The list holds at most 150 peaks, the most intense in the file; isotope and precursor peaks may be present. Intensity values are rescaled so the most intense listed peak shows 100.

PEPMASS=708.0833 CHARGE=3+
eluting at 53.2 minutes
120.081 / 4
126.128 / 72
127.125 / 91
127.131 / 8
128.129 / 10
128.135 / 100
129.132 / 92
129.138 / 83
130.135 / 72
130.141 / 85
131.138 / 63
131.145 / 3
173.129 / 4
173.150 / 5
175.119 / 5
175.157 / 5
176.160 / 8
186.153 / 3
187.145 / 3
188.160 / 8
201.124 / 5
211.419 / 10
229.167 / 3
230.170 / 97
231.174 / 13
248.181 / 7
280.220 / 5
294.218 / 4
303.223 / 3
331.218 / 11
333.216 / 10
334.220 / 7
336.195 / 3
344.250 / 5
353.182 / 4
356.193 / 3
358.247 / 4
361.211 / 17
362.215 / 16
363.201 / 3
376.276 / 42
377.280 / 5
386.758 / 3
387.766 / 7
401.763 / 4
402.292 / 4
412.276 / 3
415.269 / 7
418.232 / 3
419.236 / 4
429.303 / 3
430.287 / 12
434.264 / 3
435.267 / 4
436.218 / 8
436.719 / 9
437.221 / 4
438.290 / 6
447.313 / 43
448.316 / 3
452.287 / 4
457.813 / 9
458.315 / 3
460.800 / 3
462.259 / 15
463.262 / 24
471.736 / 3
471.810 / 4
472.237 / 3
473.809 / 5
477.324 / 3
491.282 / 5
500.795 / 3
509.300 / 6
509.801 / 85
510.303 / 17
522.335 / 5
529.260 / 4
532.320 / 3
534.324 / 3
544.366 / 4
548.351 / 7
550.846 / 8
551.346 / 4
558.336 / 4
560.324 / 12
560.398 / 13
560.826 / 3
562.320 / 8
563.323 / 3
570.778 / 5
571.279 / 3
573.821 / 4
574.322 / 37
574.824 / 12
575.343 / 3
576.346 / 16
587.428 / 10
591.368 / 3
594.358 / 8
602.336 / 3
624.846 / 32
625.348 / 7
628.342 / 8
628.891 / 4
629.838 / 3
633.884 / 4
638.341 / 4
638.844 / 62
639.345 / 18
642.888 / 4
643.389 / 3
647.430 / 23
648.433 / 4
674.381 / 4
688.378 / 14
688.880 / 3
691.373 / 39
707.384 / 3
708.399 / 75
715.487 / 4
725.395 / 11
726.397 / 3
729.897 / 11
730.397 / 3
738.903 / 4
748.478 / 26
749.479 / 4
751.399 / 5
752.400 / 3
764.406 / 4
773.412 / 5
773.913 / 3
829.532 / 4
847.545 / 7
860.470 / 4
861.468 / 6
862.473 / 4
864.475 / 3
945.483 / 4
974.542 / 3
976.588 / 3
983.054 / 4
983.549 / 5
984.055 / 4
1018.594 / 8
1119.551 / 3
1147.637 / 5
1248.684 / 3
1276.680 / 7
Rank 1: [TMT6plex]-K[TMT6plex]GQGLTGPSLPPGTPTR, almost certain
Chemical formula: C88[13C]8H162N24[15N]2O27; Calculated monoisotopic mass: 2121.2312 Da; Mass error: -1.5 ppm; Cleavages seen: 11 of 16; Measured neutral mass: 2121.228 Da
Annotation: 126.128 = reporter; 127.125 = reporter; 127.131 = reporter; 128.129 = reporter; 128.135 = reporter; 129.132 = reporter; 129.138 = reporter; 130.135 = reporter; 130.141 = reporter; 131.138 = reporter; 131.145 = reporter; 175.119 = y1; 230.170 = cleaved tag; 231.174 = cleaved tag+i; 294.218 = b1^2; 356.193 = y3-NH3; 363.201 = y7^2; 386.758 = b3^2; 415.269 = b4^2; 463.262 = y9^2; 471.810 = b5^2; 522.335 = b6^2; 550.846 = b7^2; 551.346 = b7^2+i; 587.428 = b1; 628.342 = y6; 633.884 = b9-H2O^2; 638.844 = y13-NH3^2; 639.345 = y13-NH3^2+i; 642.888 = b9^2; 643.389 = b9^2+i; 725.395 = y7; 726.397 = y7+i; 829.532 = b4; 1276.680 = y13-NH3

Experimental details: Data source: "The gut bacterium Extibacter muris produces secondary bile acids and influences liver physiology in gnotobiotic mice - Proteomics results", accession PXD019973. The sample derives from Mus musculus. Sample details: material: liver. The proteins had been digested by trypsin. MS instrument: Q Exactive HF.